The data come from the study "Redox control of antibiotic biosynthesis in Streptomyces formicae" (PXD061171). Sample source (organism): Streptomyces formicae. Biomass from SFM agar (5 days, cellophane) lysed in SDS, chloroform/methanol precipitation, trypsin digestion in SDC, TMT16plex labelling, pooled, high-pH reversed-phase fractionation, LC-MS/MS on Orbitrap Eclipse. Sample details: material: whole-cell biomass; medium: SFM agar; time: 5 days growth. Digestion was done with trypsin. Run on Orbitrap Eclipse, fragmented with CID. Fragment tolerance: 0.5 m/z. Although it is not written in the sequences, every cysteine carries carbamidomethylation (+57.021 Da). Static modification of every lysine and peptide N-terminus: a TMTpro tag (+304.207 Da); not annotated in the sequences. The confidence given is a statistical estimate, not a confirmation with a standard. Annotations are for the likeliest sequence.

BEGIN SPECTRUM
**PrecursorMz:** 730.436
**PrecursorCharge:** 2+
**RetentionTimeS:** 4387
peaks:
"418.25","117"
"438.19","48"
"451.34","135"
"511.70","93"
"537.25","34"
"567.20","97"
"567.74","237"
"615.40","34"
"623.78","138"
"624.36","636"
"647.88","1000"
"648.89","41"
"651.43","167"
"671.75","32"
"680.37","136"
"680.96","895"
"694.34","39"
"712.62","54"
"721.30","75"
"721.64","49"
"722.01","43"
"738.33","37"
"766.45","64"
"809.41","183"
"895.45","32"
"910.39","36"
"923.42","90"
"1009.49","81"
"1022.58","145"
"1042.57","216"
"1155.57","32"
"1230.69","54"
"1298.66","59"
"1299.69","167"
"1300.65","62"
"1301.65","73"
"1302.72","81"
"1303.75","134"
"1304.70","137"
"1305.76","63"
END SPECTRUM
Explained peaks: 451.34 y1; 651.43 y3; 766.45 y4; 895.45 y5; 1042.57 y6; 418.25 b1; 694.34 b3; 809.41 b4; 910.39 b5; 1009.49 b6; 537.25 a2; 721.64 parent-H2O++
Best match: IFEDTVK (99%)
Elemental formula: C55[13C]14H112N10[15N]4O19
Calculated monoisotopic mass: 1458.8579 Da
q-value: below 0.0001
Species: Streptomyces formicae
Precursor neutral mass: 1458.857 Da
Order not fixed by the main ion series: none